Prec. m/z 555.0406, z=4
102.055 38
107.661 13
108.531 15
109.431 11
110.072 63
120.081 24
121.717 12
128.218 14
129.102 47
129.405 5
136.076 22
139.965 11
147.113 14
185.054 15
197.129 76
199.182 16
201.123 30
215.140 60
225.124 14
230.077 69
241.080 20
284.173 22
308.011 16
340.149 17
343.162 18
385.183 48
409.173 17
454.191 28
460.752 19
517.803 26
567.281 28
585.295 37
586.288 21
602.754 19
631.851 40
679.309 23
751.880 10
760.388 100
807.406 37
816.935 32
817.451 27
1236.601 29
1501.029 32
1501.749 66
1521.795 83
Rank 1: EIDNLLEEVEILKEEHHK 0.90
PTMs: none | Elemental formula: C97H157N25O34 | Precursor mass error: +0.4 ppm | Intensity explained: 60% | Bonds covered: 7 of 17 | Observed mass: 2216.133 Da | Order not shown by the fragments: E1-L5, E7-I11, E14-H16
Explained peaks:
  102.055 a1
  110.072 imm. H
  129.102 y1-H2O
  147.113 y1
  215.140 a2
  225.124 b2-H2O
  230.077 internal DN
  284.173 y2
  340.149 b3-H2O
  343.162 internal IDN
  454.191 b4-H2O
  460.752 y7 2+
  567.281 b5-H2O
  585.295 b5
  679.309 y5
  751.880 y12-NH3 2+
  760.388 y12 2+
  807.406 y6
  816.935 y13 2+
  1501.749 y12-H2O
  1521.795 b13-NH3

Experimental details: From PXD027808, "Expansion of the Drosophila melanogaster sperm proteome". The origin of the sample is Drosophila melanogaster. The sample: strain: w1118; material: sperm from seminal vesicles; time: 7 days old; medium: cornmeal medium. Protein cleavage by trypsin. Analysis was carried out on Q Exactive.